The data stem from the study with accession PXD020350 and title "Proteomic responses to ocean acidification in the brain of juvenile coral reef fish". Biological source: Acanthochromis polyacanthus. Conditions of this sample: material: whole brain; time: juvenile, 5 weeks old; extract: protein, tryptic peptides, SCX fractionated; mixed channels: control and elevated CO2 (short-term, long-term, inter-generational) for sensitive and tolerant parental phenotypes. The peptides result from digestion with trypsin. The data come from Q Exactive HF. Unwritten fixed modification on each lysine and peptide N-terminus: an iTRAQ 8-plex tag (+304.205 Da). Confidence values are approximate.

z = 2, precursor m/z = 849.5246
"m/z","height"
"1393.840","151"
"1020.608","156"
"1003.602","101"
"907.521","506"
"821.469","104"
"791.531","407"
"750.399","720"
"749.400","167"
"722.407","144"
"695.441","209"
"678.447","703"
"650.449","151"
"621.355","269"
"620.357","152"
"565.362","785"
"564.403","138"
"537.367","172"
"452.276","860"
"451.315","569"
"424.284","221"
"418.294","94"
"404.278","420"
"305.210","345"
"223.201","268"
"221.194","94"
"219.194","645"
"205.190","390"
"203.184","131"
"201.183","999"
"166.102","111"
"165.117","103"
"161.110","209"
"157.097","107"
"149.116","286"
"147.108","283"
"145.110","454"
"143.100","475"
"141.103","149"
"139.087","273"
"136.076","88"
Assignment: FLILPDMLK
Est. probability: 0.99
Runners-up: nothing close
Modifications: only the fixed ones
Monoisotopic mass: 1697.0411 Da
Matched intensity: 42%
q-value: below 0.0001
Protein: Small nuclear ribonucleoprotein Sm D3 (A0A3Q1G2D4)
Labelled peaks: 305.21 -> intact tag, 424.28 -> a_1+, 451.32 -> y_1+, 452.28 -> b_1+, 537.37 -> a_2+, 564.40 -> y_2+, 565.36 -> b_2+, 650.45 -> a_3+, 678.45 -> b_3+, 695.44 -> y_3+, 791.53 -> b_4+, 907.52 -> y_5+, 1003.60 -> b_6+, 1020.61 -> y_6+